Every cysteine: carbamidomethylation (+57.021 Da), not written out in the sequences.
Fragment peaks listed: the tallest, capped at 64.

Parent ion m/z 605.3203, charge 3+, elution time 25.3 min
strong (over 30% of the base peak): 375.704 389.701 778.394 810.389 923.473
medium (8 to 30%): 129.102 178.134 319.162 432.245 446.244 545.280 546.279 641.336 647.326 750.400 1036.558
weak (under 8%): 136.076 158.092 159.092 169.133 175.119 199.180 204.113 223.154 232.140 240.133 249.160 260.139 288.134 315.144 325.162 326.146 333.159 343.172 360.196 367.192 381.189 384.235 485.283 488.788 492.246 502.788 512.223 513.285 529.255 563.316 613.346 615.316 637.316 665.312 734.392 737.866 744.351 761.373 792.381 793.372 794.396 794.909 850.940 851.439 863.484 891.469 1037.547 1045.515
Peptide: LGGREQHIIYTWQGR
Confidence: 99%
Could also be: -
Theoretical neutral mass: 1812.9383 Da
Mass error: +0.4 ppm
Intensity explained: 64%
Bond coverage: 11 of 14
Species: Salmo salar
Peak annotations:
175.119 → y1
232.140 → y2
360.196 → y3
546.279 → y4
647.326 → y5
810.389 → y6
923.473 → y7
1036.558 → y8
850.940 → y14^2
384.235 → b4
641.336 → b6
778.394 → b7
389.701 → b7^2
446.244 → b8^2
502.788 → b9^2
158.092 → y1-17
343.172 → y3-17
529.255 → y4-17
792.381 → y6-18
761.373 → b7-17
381.189 → b7-17^2
613.346 → a6
750.400 → a7
260.139 → internal TW-28
288.134 → internal TW
315.144 → internal WQ
136.076 → imm(Y)
159.092 → imm(W)
851.439 → y14^2 iso1

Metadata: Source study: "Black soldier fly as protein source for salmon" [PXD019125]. Species sampled: Salmo salar. Sample conditions: material: skin mucus; time: 7 weeks of feeding. The protease here was trypsin. Instrument and fragmentation method: Q Exactive, HCD.